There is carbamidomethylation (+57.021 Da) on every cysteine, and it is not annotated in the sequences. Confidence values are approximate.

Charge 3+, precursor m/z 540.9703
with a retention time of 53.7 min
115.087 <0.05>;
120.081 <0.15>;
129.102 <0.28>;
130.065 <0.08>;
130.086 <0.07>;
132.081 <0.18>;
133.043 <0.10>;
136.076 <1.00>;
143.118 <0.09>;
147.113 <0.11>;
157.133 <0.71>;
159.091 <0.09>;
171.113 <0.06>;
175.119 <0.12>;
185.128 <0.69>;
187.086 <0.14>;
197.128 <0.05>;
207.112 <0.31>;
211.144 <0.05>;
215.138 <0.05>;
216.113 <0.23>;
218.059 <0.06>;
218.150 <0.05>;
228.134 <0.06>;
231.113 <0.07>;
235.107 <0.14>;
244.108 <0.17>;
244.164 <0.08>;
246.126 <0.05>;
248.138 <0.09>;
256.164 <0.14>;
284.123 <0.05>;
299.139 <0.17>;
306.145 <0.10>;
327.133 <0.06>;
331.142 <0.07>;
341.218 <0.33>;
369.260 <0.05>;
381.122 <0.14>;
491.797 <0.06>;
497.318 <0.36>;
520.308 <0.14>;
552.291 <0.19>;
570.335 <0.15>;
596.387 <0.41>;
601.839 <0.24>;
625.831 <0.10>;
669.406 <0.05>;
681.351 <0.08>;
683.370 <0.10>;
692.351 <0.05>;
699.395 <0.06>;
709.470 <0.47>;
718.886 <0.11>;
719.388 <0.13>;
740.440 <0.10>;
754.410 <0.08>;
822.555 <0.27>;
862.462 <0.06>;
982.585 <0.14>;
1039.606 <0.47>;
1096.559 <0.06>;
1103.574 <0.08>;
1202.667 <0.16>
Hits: {"LAAYYGCLLVRPPK": "almost certain"}
Modifications: only the fixed ones; Mass error: +2.0 ppm; Explained intensity: 73%; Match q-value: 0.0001; Order not fixed by the main ion series: none
Annotation: 129.10 (y1-H2O), 130.09 (y1-NH3), 133.04 (imm(C(cam))), 136.08 (imm(Y)), 147.11 (y1), 157.13 (a2), 171.11 (y3^2), 185.13 (b2), 207.11 (int. AY-CO), 218.06 (int. GC), 235.11 (int. AY), 244.16 (y2), 256.16 (b3), 299.14 (int. YY-CO), 306.15 (int. AAY), 327.13 (int. YY), 331.14 (int. GCL), 341.22 (y3), 369.26 (int. LVR), 381.12 (int. YGC), 491.80 (y8^2), 497.32 (y4), 520.31 (y9^2), 596.39 (y5), 601.84 (y10^2), 683.37 (y11^2), 709.47 (y6), 718.89 (y12^2), 719.39 (y12^2 isotope), 754.41 (y13^2), 822.56 (y7), 982.59 (y8), 1039.61 (y9), 1202.67 (y10)

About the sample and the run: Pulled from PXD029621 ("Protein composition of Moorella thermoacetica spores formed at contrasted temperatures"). Species: Moorella thermoacetica ATCC 39073. The sample: strain: ATCC 39073; material: spores; treatment: sporulation at 55 °C; medium: meat liver agar; extract: total spore protein extract. The peptides result from digestion with trypsin. Instrument: Exactive Plus, HCD.